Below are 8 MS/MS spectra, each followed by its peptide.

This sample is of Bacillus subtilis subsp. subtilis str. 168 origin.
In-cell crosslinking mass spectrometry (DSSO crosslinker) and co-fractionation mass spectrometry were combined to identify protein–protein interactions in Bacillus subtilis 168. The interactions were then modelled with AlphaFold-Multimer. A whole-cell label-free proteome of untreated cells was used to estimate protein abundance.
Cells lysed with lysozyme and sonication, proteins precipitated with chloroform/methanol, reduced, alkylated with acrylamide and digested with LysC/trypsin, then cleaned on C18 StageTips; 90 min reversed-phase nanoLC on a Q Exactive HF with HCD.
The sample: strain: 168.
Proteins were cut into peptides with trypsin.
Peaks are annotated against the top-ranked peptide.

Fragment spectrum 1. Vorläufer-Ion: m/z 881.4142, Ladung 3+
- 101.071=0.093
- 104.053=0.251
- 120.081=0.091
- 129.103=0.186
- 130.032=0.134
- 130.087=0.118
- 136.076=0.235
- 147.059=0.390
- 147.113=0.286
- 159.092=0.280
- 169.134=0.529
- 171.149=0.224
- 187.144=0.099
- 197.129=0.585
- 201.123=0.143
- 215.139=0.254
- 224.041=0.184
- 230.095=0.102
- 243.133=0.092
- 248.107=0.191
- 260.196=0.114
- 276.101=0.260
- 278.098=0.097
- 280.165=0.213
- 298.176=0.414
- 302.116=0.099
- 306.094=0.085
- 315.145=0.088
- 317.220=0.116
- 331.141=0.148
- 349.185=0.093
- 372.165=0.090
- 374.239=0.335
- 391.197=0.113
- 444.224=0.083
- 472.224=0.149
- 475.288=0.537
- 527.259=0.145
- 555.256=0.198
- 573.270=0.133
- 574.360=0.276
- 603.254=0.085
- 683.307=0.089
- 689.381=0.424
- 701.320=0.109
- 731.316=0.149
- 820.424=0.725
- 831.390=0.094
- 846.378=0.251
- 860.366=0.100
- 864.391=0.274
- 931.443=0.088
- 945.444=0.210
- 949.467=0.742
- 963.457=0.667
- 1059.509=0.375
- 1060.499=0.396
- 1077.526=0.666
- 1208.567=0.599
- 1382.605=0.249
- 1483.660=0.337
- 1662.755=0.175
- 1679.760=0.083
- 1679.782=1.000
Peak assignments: 147.113 y1, 260.196 y2, 317.220 y3, 374.239 y4, 475.288 y5, 574.360 y6, 689.381 y7, 820.424 y8, 949.467 y9, 1077.526 y10, 1208.567 y11, 1382.605 y12, 1483.660 y13, 1679.782 y15, 243.133 b2, 573.270 b5, 701.320 b6, 864.391 b7, 963.457 b8, 1060.499 b9, 129.103 y1-H2O, 130.087 y1-NH3, 931.443 y9-H2O, 1059.509 y10-H2O, 1662.755 y15-NH3, 831.390 y15-H2O 2+, 555.256 b5-H2O, 683.307 b6-H2O, 846.378 b7-H2O, 945.444 b8-H2O, 215.139 a2, 169.134 internal-VP-CO, 197.129 internal-VP, 201.123 internal-LS, 248.107 internal-TC[+71.0371]-CO, 276.101 internal-TC[+71.0371], 278.098 internal-C[+71.0371]M-CO, 280.165 internal-PVT-H2O, 298.176 internal-PVT, 306.094 internal-C[+71.0371]M, 315.145 internal-WQ, 331.141 internal-SGW, 372.165 internal-GWQ, 391.197 internal-QYV, 444.224 internal-LSGW, 472.224 internal-PVTC[+71.0371], 101.071 imm Q, 104.053 imm M, 136.076 imm Y, 159.092 imm W
Proposed peptide: ELSGWQYVPVTC[+71.0371]MQEMDVTGGLK, 90%

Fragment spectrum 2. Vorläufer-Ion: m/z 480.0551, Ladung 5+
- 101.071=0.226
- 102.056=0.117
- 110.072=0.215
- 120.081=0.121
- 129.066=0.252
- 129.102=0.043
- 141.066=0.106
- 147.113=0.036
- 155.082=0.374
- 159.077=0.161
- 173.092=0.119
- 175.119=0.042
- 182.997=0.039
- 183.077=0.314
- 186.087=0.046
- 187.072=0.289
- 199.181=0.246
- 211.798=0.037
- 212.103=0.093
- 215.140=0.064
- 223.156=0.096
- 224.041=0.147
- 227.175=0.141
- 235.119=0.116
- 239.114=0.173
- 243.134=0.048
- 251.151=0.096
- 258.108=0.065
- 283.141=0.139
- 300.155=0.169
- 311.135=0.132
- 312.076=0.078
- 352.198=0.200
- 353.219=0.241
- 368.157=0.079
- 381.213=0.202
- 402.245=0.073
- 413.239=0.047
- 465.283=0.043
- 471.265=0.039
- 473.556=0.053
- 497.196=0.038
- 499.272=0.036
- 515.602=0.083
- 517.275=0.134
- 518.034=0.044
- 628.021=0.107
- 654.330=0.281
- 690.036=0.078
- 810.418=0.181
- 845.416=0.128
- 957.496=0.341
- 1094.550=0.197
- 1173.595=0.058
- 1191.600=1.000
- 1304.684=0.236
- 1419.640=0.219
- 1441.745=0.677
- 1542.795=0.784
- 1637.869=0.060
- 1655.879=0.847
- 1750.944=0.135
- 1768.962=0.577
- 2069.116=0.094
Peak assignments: 175.119 y1, 402.245 y3, 517.275 y4, 654.330 y5, 810.418 y7, 957.496 y8, 1094.550 y9, 1191.600 y10, 1304.684 y11, 1441.745 y12, 1542.795 y13, 1655.879 y14, 1768.962 y15, 628.021 y16 3+, 690.036 y18 3+, 258.108 b3, 1173.595 y10-H2O, 1637.869 y14-H2O, 1750.944 y15-H2O, 183.077 b2-H2O, 311.135 b4-H2O, 368.157 b5-H2O, 497.196 b6-H2O, 102.056 a1, 173.092 a2, 101.071 internal-AG-CO, 129.066 internal-AG, 159.077 internal-GE-CO, 186.087 internal-GAG, 187.072 internal-GE, 199.181 internal-LL-CO, 215.140 internal-LT, 223.156 internal-HL-CO, 227.175 internal-LL, 235.119 internal-PH, 239.114 internal-TH, 243.134 internal-EL, 251.151 internal-HL, 300.155 internal-GEL, 352.198 internal-LTH, 413.239 internal-GELL, 465.283 internal-LLTH, 110.072 imm H, 120.081 imm F
Proposed peptide: EAGAGELLLTHLPHFGVHDNLR, 99%
Precursor error: -0.2 ppm; Cleavages seen: 16 of 21

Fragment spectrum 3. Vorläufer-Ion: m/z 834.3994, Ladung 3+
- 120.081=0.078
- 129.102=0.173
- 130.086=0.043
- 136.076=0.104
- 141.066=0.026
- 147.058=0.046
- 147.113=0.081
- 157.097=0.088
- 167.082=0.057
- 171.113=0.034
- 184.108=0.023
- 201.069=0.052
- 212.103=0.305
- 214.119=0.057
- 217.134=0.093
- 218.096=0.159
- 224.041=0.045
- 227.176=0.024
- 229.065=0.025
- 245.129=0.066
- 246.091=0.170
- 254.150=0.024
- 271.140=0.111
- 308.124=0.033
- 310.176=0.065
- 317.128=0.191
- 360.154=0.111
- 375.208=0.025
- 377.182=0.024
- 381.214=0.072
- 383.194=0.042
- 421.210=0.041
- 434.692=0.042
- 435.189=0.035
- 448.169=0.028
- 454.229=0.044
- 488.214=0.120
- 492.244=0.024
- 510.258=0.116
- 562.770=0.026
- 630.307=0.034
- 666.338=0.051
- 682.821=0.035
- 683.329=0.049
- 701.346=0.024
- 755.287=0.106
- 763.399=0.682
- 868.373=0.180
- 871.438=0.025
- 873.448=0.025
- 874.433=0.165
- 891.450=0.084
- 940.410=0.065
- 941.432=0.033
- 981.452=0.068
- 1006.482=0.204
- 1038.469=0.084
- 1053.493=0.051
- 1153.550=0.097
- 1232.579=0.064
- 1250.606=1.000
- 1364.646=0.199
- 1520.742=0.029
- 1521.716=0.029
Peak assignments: 147.113 y1, 310.176 y2, 381.214 y3, 510.258 y4, 666.338 y6, 763.399 y7, 891.450 y8, 1006.482 y9, 1153.550 y10, 1250.606 y11, 1364.646 y12, 682.821 y12 2+, 1520.742 y14, 246.091 b2, 317.128 b3, 448.169 b4, 755.287 b7, 868.373 b8, 981.452 b9, 1038.469 b10, 129.102 y1-H2O, 130.086 y1-NH3, 492.244 y4-H2O, 873.448 y8-H2O, 874.433 y8-NH3, 218.096 a2, 157.097 internal-GV, 171.113 internal-LG, 184.108 internal-NP-CO, 212.103 internal-NP, 214.119 internal-VN, 217.134 internal-PF-CO, 227.176 internal-LL, 245.129 internal-PF, 254.150 internal-PGV, 271.140 internal-GVN, 308.124 internal-SGY, 360.154 internal-PFD, 383.194 internal-PGVE, 421.210 internal-SGYL, 454.229 internal-PGVEA, 488.214 internal-PFDQ, 120.081 imm F, 136.076 imm Y, 683.329 y12 2+ M+1
Proposed peptide: AC[+71.0371]AMSGYLLGVNPFDQPGVEAYK, 90%

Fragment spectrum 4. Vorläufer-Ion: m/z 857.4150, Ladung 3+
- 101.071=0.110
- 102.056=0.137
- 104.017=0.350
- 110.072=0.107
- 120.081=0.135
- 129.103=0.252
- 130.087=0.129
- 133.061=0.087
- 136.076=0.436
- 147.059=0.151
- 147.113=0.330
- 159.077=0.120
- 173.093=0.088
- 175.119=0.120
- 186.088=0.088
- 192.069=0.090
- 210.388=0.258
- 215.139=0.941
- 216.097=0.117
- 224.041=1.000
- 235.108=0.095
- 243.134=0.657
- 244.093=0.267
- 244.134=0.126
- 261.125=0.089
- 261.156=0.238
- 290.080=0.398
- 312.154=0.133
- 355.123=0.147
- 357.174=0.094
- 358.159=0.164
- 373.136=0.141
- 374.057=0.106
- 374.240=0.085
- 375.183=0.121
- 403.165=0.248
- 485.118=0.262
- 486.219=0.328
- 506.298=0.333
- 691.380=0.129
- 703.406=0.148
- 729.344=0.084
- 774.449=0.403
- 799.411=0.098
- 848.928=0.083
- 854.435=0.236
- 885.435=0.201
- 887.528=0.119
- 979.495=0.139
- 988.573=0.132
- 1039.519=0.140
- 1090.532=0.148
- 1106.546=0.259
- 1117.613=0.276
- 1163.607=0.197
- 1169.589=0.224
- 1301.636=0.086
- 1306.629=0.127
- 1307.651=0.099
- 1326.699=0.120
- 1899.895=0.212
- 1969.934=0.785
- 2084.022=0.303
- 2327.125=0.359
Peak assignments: 147.113 y1, 506.298 y4, 691.380 y6, 854.435 y7, 1039.519 y9, 290.080 b2, 403.165 b3, 1301.636 b11, 129.103 y1-H2O, 130.087 y1-NH3, 147.059 a1, 101.071 imm Q, 102.056 imm E, 110.072 imm H, 136.076 imm Y
Proposed peptide: C[+71.0371]DIVSLHLYDAETGQYNAPYVK, 90%

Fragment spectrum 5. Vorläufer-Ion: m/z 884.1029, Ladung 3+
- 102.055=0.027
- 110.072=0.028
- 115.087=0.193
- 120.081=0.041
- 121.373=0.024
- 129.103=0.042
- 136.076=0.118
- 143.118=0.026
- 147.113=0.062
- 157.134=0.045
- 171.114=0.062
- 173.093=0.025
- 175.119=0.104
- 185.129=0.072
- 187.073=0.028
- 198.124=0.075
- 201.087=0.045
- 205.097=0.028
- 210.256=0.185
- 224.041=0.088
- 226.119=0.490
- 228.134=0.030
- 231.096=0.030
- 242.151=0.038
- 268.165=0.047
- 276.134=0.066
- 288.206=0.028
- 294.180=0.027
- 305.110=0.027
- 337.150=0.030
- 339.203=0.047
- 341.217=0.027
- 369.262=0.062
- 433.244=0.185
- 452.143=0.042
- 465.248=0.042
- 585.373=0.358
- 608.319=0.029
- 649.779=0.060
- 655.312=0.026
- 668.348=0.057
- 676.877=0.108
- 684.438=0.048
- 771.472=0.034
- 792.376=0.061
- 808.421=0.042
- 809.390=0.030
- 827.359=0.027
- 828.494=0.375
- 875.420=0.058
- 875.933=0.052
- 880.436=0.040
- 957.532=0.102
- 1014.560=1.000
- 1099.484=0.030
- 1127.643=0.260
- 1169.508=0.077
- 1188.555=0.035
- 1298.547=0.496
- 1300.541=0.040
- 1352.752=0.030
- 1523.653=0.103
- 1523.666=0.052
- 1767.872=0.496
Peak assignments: 175.119 y1, 288.206 y2, 585.373 y5, 684.438 y6, 771.472 y7, 828.494 y8, 957.532 y9, 1014.560 y10, 1127.643 y11, 1352.752 y13, 676.877 y13 2+, 201.087 b2, 880.436 b8, 1169.508 b10, 1298.547 b11, 649.779 b11 2+, 1523.653 b13, 369.262 y3-H2O, 173.093 a2, 143.118 internal-IG-CO, 171.114 internal-IG, 187.073 internal-EG, 198.124 internal-PQ-CO, 226.119 internal-PQ, 242.151 internal-QI, 339.203 internal-PQI, 102.055 imm E, 110.072 imm H
Proposed peptide: AEGWIHSVC[+71.0371]DEPQIGEGSVPTVLR, 90%

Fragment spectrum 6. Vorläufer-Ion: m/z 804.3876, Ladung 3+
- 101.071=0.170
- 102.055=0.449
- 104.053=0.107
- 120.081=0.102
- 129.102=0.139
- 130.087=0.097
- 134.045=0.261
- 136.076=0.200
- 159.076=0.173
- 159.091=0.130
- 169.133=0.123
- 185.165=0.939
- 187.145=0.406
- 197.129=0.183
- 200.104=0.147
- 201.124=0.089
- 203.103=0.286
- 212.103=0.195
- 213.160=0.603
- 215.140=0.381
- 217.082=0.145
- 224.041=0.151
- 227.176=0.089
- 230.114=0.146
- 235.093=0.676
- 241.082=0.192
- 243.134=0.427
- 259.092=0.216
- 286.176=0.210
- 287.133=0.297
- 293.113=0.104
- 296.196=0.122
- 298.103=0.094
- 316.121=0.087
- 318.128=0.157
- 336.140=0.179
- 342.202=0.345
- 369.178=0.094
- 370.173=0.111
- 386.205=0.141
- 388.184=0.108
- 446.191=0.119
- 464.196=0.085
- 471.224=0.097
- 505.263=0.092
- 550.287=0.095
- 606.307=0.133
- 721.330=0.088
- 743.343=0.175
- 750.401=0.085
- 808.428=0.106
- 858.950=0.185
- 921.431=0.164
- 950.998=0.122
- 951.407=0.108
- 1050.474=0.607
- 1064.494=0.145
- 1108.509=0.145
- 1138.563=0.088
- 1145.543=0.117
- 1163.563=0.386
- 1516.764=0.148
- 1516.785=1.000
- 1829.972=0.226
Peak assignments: 134.045 y1, 235.093 y2, 336.140 y3, 464.196 y4, 721.330 y7, 213.160 b2, 342.202 b3, 505.263 b4, 606.307 b5, 921.431 b7, 1050.474 b8, 1163.563 b9, 217.082 y2-H2O, 318.128 y3-H2O, 446.191 y4-H2O, 1145.543 b9-H2O, 185.165 a2, 286.176 internal-VVS, 287.133 internal-SAQ, 386.205 internal-VSAQ, 388.184 internal-SAQT, 101.071 imm Q, 102.055 imm E, 136.076 imm Y, 159.091 imm W
Proposed peptide: VIEYTWEELLEEGVVSAQTTD, 99%
Precursor error: -0.7 ppm; Cleavages seen: 12 of 20

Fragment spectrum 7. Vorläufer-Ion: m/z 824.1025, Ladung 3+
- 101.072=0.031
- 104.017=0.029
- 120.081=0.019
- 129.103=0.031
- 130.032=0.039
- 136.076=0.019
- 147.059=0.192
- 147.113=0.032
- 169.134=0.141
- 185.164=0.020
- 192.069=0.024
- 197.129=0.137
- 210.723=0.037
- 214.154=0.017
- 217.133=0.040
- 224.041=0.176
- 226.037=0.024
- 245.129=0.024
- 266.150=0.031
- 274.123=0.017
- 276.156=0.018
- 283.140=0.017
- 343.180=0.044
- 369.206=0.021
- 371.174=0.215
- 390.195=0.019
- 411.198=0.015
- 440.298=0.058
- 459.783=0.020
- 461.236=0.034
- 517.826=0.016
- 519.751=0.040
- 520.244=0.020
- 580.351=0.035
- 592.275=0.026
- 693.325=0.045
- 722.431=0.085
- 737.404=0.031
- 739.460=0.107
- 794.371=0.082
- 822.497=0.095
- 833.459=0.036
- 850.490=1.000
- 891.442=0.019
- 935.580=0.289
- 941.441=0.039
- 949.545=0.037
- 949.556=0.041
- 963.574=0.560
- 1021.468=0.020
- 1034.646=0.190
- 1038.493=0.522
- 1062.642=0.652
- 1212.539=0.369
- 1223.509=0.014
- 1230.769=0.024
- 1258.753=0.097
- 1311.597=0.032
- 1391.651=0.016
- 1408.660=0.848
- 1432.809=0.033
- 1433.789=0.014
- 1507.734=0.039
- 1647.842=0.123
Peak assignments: 147.113 y1, 276.156 y2, 390.195 y3, 461.236 y4, 592.275 y5, 693.325 y6, 794.371 y7, 941.441 y8, 1038.493 y9, 519.751 y9 2+, 1212.539 y10, 1311.597 y11, 1408.660 y12, 1507.734 y13, 440.298 b4, 722.431 b7, 850.490 b8, 963.574 b9, 1062.642 b10, 580.351 b11 2+, 1258.753 b12, 1432.809 b13, 129.103 y1-H2O, 1021.468 y9-NH3, 833.459 b8-NH3, 822.497 a8, 935.580 a9, 1034.646 a10, 1230.769 a12, 169.134 internal-VP-CO, 197.129 internal-VP, 217.133 internal-PF-CO, 245.129 internal-PF, 274.123 internal-VC[+71.0371], 283.140 internal-PGQ, 371.174 internal-PVC[+71.0371], 411.198 internal-PGQQ, 101.072 imm Q, 120.081 imm F
Proposed peptide: IGIRPGQQIVPVC[+71.0371]PFTTMANEK, 90%

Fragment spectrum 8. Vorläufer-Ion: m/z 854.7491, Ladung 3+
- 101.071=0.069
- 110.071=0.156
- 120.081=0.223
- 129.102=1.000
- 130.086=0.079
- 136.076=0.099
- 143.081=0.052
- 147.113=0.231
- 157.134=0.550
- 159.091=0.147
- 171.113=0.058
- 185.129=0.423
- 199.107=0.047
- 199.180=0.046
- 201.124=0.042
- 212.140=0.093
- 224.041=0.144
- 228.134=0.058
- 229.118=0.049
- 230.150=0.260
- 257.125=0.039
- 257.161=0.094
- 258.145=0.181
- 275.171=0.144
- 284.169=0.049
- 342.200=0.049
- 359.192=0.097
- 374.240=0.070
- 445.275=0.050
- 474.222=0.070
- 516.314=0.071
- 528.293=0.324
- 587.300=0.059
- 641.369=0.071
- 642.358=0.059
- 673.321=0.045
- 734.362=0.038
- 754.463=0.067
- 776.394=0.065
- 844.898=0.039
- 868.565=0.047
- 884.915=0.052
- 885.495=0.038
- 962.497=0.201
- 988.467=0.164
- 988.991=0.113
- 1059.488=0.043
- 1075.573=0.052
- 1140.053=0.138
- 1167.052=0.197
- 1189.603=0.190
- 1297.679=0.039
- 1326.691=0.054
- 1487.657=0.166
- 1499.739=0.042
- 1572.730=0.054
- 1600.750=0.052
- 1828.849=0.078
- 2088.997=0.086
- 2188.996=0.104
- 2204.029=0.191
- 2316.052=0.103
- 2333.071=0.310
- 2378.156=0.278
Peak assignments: 147.113 y1, 275.171 y2, 374.240 y3, 445.275 y4, 516.314 y5, 776.394 y7, 962.497 y9, 1075.573 y10, 1189.603 y11, 1326.691 y12, 1572.730 y14, 1828.849 y16, 988.467 y17 2+, 2088.997 y18, 2204.029 y19, 2333.071 y20, 1167.052 y20 2+, 230.150 b2, 359.192 b3, 474.222 b4, 587.300 b5, 734.362 b6, 1487.657 b12, 1600.750 b13, 1059.488 b18 2+, 2188.996 b19, 129.102 y1-H2O, 130.086 y1-NH3, 257.161 y2-H2O, 258.145 y2-NH3, 2316.052 y20-NH3, 212.140 b2-H2O, 884.915 b15-H2O 2+, 143.081 internal-AA, 171.113 internal-AV, 201.124 internal-LS, 228.134 internal-NL, 229.118 internal-DI, 257.125 internal-QQ, 101.071 imm Q, 110.071 imm H, 120.081 imm F
Proposed peptide: TKEDIFQQMDHNLSVMEAAVQK, 99%
Precursor error: +0.0 ppm; Cleavages seen: 16 of 21